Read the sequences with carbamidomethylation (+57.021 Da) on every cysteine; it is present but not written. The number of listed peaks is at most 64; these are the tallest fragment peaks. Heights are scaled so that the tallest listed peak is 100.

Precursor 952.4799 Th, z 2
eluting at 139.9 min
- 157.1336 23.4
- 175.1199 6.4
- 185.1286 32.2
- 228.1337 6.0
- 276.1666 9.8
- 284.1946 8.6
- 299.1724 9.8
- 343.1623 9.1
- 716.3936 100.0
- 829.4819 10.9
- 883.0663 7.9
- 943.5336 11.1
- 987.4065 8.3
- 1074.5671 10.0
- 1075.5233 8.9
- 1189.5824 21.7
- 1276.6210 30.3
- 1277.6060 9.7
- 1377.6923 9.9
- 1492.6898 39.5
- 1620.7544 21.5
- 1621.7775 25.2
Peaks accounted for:
y(1)+	175.1199
y(2)+	276.1666
y(6)+	716.3936
y(7)+	829.4819
y(8)+	943.5336
y(9)+	1074.5671
y(10)+	1189.5824
y(11)+	1276.6210
y(12)+	1377.6923
y(13)+	1492.6898
y(15)+	1620.7544
b(2)+	185.1286
b(3)+	284.1946
a(2)+	157.1336
int(NL)	228.1337
int(VGAD)	343.1623
Putative peptide: AIVGADTSDMNLPTLETR 0.90
Elemental formula: C79H134N22O30S | Monoisotopic mass: 1902.9357 Da | Error: +5.0 ppm | Intensity explained: 83% | Source protein: Carbamoyl phosphate synthase arginine-specific large chain (THAPSDRAFT_40323, B8BZG0) | Residues: 1256-1273 | Stretches of unproven order: A1-I2, G4-A5, P13-E16

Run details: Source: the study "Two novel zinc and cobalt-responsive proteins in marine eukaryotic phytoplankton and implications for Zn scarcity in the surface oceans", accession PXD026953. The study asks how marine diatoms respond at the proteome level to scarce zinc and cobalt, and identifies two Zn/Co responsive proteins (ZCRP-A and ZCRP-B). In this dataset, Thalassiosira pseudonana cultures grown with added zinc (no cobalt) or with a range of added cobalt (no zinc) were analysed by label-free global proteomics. Sample conditions: organism: Thalassiosira pseudonana; strain: CCMP1335; material: whole cells; treatment: zinc added (no cobalt); time: log phase; medium: EDTA-buffered trace metal seawater medium. The digest was prepared with trypsin. The instrument in this experiment was Q Exactive.